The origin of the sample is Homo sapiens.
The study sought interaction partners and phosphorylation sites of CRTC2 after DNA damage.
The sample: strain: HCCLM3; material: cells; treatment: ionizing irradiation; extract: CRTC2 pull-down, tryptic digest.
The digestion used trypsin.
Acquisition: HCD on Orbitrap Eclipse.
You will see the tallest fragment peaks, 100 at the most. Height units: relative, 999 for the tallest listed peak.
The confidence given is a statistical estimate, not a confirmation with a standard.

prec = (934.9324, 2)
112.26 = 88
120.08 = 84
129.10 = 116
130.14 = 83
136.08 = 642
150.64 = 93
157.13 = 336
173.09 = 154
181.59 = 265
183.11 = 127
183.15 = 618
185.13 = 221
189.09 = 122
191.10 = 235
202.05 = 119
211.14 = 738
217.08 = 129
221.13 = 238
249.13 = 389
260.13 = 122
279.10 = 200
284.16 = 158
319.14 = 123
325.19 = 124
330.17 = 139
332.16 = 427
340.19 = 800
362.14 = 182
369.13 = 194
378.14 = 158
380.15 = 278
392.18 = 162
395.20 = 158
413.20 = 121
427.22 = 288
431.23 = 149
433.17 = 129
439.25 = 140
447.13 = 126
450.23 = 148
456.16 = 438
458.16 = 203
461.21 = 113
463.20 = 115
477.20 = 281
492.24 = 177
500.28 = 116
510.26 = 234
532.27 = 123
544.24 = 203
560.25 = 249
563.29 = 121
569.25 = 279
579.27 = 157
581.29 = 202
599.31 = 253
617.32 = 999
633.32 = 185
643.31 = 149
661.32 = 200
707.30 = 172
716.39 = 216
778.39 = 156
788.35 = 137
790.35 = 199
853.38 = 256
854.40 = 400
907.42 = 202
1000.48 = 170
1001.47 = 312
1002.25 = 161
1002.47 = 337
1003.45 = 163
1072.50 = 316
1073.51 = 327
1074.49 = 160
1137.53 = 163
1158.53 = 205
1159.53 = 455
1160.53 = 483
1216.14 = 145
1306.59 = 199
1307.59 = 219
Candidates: {"ALYDTFSAFGNILSC[Cysteinyl]K": "less likely"}
Peak labels:
y2	369.13
y3	456.16
y4	569.25
y7	853.38
y10	1158.53
b2	185.13
b10	1073.51
y1-H2O	129.10
a2	157.13
imm F	120.08
imm Y	136.08